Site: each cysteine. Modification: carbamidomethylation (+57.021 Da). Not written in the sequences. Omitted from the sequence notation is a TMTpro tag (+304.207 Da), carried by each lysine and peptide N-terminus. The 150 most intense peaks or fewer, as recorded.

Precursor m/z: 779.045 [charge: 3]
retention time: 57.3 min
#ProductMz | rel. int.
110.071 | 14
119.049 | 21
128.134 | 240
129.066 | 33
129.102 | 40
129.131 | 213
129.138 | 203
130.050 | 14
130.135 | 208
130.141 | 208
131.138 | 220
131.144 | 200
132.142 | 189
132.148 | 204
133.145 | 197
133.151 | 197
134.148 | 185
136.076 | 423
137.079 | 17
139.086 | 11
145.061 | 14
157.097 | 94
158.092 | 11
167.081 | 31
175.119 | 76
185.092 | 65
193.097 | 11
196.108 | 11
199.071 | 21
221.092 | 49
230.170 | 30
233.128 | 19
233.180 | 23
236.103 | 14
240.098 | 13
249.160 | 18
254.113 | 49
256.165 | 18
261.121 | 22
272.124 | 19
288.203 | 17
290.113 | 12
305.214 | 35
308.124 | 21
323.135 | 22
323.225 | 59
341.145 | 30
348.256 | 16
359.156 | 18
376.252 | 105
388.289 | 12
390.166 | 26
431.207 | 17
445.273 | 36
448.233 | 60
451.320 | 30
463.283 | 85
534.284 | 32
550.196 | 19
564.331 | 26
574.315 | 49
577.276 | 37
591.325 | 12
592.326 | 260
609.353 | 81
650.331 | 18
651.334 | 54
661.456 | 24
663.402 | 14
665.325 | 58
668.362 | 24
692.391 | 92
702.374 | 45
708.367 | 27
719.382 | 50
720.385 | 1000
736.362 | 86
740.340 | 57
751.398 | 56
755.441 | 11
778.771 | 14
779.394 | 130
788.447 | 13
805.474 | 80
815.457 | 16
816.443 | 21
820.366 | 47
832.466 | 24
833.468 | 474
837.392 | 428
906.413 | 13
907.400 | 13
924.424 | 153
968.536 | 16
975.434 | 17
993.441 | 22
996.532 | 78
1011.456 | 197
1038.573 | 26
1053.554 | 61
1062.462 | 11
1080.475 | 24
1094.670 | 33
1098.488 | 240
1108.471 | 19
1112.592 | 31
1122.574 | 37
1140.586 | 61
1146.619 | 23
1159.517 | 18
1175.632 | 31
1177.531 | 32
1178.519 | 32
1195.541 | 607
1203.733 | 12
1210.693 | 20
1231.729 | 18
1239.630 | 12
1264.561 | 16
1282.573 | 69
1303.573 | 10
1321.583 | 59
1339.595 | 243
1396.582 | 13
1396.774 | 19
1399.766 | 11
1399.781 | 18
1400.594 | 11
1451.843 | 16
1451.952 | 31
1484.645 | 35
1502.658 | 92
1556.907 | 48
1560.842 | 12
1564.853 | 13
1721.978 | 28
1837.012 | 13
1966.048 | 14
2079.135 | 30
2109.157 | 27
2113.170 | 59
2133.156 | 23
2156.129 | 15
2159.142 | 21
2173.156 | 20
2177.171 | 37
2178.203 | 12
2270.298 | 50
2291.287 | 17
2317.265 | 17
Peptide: ASEQIYGSPSSSPYECLR
How sure: almost certain
Chemical formula: C94[13C]7H156N24[15N]2O35S
Share of listed intensity explained: 81%
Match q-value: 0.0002
Assignments:
- reporter ion, 128.134
- reporter ion, 129.131
- reporter ion, 129.138
- reporter ion, 130.135
- reporter ion, 130.141
- reporter ion, 131.138
- reporter ion, 131.144
- reporter ion, 132.142
- reporter ion, 132.148
- reporter ion, 133.145
- reporter ion, 133.151
- reporter ion, 134.148
- Imm-Y, 136.076
- Imm-Y M+1, 137.079
- internal GS, 145.061
- internal SP-CO, 157.097
- y1-NH3, 158.092
- internal SP-H2O, 167.081
- y1, 175.119
- internal SP, 185.092
- internal YG-CO, 193.097
- internal YG, 221.092
- internal SPS-H2O, 254.113
- internal SPS, 272.124
- y2, 288.203
- internal YGS-H2O, 290.113
- intact tag, 305.214
- internal YGS, 308.124
- a1, 348.256
- internal SPSS, 359.156
- b1, 376.252
- internal PYE, 390.166
- y3-NH3, 431.207
- b2-H2O, 445.273
- y3, 448.233
- b2, 463.283
- internal PYEC, 550.196
- a3, 564.331
- b3-H2O, 574.315
- y4, 577.276
- b3, 592.326
- a4, 692.391
- b4-H2O, 702.374
- b4, 720.385
- y5, 740.340
- a5, 805.474
- b5-H2O, 815.457
- b5-NH3, 816.443
- y6-NH3, 820.366
- b5, 833.468
- y6, 837.392
- y7-H2O, 906.413
- y7-NH3, 907.400
- y7, 924.424
- a6, 968.536
- y8-H2O, 993.441
- b6, 996.532
- y8, 1011.456
- b7, 1053.554
- y9-H2O, 1080.475
- y9, 1098.488
- a8, 1112.592
- b8-H2O, 1122.574
- b8, 1140.586
- y10-H2O, 1177.531
- y10-NH3, 1178.519
- y10, 1195.541
- y11-H2O, 1264.561
- y11, 1282.573
- y12-H2O, 1321.583
- y12, 1339.595
- y13-H2O, 1484.645
- y13, 1502.658

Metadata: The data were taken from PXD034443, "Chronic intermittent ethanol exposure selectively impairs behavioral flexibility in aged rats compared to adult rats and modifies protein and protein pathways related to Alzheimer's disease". Sampled organism(s): Rattus norvegicus. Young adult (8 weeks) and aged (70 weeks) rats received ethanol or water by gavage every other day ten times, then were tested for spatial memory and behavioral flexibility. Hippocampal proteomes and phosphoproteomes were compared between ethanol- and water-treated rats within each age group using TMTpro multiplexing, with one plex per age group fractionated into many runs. Proteins were subjected to digestion with trypsin. The data come from Q Exactive HF.